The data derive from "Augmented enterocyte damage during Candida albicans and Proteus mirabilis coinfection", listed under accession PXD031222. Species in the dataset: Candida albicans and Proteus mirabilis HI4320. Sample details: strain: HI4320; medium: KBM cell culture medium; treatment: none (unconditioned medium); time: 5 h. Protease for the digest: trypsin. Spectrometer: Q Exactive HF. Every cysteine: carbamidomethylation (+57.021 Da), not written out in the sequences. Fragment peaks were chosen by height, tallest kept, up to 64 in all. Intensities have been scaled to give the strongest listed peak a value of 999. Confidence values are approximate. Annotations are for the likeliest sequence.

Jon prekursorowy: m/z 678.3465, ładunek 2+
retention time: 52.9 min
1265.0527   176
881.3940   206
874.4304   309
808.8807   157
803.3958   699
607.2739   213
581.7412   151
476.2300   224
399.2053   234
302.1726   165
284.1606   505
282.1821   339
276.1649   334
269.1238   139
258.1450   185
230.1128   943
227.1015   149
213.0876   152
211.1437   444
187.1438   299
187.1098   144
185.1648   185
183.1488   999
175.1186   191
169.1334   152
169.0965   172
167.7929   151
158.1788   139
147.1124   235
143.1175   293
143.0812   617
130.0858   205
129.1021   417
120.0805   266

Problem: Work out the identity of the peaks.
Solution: 129.10 is y_1-H2O | 130.09 is y_1-NH3 | 143.08 is b_2 | 147.11 is y_1 | 258.15 is y_2-H2O | 282.18 is int(PIA) | 399.21 is int(APVM) | 476.23 is y_4 | 607.27 is y_5 | 803.40 is y_7 | 874.43 is y_8

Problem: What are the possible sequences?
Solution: AAEPIAPVMAEEK
Confidence in the match: 0.99

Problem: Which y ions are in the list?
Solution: y1, y4, y5, y7 and y8.

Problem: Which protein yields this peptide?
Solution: Membrane protein (Ccm1 protein) (ccm, B4F0H9, Proteus mirabilis), residues 69 to 81.

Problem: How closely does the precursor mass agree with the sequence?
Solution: A theoretical m/z of 678.3474 puts the error at -1.3 ppm.

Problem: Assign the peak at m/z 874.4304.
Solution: m/z 874.4304 is due to y_8, that is, the last 8 residues (APVMAEEK), charge 1+.